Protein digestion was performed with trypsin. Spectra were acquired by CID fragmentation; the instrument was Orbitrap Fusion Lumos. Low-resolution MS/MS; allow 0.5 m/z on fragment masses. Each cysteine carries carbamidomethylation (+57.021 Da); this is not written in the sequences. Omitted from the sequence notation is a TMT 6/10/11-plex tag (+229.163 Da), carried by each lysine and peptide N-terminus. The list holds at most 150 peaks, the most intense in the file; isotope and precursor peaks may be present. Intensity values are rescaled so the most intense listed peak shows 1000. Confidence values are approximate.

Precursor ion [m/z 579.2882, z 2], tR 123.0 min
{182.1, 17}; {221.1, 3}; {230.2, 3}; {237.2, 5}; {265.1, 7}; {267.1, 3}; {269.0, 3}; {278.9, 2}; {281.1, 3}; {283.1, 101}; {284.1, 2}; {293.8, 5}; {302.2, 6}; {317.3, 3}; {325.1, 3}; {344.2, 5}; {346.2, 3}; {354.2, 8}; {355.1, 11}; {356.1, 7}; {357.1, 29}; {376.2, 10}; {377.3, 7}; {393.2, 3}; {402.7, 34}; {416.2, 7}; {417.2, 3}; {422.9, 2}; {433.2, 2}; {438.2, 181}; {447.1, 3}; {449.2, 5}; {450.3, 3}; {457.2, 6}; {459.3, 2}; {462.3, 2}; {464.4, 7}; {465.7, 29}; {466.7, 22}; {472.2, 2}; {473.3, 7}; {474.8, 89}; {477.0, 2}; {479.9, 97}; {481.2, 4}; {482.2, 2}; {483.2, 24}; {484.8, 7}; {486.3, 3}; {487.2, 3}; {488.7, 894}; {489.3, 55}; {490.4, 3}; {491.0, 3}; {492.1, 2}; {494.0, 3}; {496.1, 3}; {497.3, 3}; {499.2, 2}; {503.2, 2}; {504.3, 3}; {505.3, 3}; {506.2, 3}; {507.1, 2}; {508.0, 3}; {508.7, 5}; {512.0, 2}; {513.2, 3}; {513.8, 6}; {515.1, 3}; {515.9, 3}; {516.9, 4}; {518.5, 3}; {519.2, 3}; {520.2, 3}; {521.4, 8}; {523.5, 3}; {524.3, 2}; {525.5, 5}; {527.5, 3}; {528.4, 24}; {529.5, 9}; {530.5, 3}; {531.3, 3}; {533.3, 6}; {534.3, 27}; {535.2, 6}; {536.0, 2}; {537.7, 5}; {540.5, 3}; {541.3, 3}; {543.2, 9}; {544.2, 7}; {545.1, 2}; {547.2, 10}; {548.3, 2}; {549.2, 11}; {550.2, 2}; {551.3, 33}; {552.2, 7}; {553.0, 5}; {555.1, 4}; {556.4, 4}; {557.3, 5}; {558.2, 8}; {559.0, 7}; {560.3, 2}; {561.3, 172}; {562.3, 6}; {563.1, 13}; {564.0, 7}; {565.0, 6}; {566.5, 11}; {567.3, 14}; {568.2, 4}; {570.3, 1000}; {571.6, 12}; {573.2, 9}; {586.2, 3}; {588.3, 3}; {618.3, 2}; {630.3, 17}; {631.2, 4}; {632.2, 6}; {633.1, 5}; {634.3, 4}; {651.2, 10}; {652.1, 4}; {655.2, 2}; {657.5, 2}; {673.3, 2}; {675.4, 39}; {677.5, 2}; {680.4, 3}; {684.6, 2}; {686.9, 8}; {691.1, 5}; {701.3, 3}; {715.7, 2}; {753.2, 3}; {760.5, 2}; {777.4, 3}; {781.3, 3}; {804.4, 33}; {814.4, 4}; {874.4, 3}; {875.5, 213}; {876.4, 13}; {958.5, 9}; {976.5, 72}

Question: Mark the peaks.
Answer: 283.1 is y2 | 483.2 is y4 | 528.4 is b3 | 675.4 is b4 | 804.4 is b5 | 875.5 is b6 | 976.5 is b7 | 570.3 is prec-18^2 | 529.5 is b3 M+1 | 876.4 is b6 M+1

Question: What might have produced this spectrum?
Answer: NLAM[Oxidation]EATY 99%